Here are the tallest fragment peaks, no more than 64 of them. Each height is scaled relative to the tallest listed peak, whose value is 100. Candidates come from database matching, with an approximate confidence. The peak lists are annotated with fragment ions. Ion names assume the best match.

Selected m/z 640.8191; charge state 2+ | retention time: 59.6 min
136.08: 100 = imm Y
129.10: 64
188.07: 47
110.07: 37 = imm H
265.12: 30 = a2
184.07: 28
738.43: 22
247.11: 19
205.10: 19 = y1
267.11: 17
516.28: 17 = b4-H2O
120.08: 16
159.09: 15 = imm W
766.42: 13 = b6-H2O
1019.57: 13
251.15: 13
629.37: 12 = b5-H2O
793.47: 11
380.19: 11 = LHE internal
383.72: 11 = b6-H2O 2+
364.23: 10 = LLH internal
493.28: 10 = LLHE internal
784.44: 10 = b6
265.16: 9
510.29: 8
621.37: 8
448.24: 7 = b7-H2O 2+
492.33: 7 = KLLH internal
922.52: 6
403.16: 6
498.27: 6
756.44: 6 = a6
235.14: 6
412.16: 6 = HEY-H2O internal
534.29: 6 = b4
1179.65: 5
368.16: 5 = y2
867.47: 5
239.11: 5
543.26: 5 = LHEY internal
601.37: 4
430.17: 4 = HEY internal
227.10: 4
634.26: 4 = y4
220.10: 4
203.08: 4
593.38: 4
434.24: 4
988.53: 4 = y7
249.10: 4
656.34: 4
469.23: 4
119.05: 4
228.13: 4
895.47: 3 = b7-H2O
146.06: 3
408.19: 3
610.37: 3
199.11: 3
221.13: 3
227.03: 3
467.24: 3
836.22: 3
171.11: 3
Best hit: EYKLLHEYW
Probability correct: 0.99
Mass error: -0.1 ppm
Intensity explained: 48%
Cleavages seen: 6 of 8
Source protein: E3 ubiquitin-protein ligase SHPRH (SHPRH, Q149N8)
Taxon: Homo sapiens

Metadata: The sample derives from Homo sapiens. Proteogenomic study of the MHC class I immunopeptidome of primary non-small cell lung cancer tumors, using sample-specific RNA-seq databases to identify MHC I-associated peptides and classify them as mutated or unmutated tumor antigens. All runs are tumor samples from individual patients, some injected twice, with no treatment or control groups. Sample details: material: lung tumor tissue; clinical group: non-small cell lung carcinoma; extract: MHC class I immunoprecipitation (W6/32), eluted peptides. The samples were not digested with a protease. Instrument: orbitrap.